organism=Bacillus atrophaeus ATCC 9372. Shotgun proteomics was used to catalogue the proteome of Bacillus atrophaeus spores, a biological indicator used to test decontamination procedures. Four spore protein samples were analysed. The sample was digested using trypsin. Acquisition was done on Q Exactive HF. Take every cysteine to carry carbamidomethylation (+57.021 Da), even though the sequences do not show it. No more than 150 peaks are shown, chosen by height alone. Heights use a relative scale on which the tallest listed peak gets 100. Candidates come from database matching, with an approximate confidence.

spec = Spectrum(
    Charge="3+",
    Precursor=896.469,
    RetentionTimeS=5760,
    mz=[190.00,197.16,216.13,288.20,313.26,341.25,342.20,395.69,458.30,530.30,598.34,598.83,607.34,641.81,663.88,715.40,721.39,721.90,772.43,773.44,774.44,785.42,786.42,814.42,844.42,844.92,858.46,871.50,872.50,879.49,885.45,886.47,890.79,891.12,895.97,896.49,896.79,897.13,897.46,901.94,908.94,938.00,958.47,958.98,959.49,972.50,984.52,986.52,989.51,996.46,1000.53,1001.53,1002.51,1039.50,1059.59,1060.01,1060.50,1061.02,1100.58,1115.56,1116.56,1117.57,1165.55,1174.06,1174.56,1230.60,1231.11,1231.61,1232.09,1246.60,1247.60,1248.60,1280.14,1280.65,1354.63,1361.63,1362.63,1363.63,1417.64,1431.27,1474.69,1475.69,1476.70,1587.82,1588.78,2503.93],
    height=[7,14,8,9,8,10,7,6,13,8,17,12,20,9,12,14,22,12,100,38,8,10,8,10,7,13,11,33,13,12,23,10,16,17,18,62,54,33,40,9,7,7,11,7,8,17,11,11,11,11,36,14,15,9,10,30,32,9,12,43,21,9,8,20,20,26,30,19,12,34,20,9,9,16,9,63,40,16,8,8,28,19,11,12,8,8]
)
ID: KVLTNEEASKLIDMDEVGQEAVLR, 99%
Modified residues: none | Formula: C114H195N31O41S | Monoisotopic mass: 2686.3847 Da | Share of listed intensity explained: 66% | Bonds covered: 17 of 23 | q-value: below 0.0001 | Protein's organism: Bacillus atrophaeus | Residues whose order the peaks leave open: T4-E7, Q19-E20, A21-V22, L23-R24
What each peak is: [(288.20, "y_2+"), (458.30, "y_4+"), (715.40, "y_6+"), (772.43, "y_7+"), (871.50, "y_8+"), (1000.53, "y_9+"), (1115.56, "y_10+"), (1246.60, "y_11+"), (1361.63, "y_12+"), (1474.69, "y_13+"), (1587.82, "y_14+"), (858.46, "y_15++"), (1174.06, "y_21++"), (1230.60, "y_22++"), (1280.14, "y_23++"), (341.25, "b_3+"), (814.42, "b_7+"), (885.45, "b_8+"), (972.50, "b_9+"), (1100.58, "b_10+"), (607.34, "b_11++"), (663.88, "b_12++"), (721.39, "b_13++"), (844.42, "b_15++"), (908.94, "b_16++"), (958.47, "b_17++"), (1165.55, "y_21-NH3++"), (598.34, "b_11-H2O++"), (598.83, "b_11-NH3++"), (313.26, "a_3+"), (890.79, "p-NH3+++"), (216.13, "SK internal"), (342.20, "LID internal"), (721.90, "b_13++ isotope"), (773.44, "y_7+ isotope"), (774.44, "y_7+ 2nd isotope"), (844.92, "b_15++ isotope"), (872.50, "y_8+ isotope"), (891.12, "p-NH3+++ isotope"), (1001.53, "y_9+ isotope"), (1116.56, "y_10+ isotope"), (1117.57, "y_10+ 2nd isotope"), (1174.56, "y_21++ isotope"), (1231.11, "y_22++ isotope"), (1231.61, "y_22++ 2nd isotope"), (1247.60, "y_11+ isotope"), (1248.60, "y_11+ 2nd isotope"), (1280.65, "y_23++ isotope"), (1362.63, "y_12+ isotope"), (1363.63, "y_12+ 2nd isotope"), (1475.69, "y_13+ isotope"), (1476.70, "y_13+ 2nd isotope")]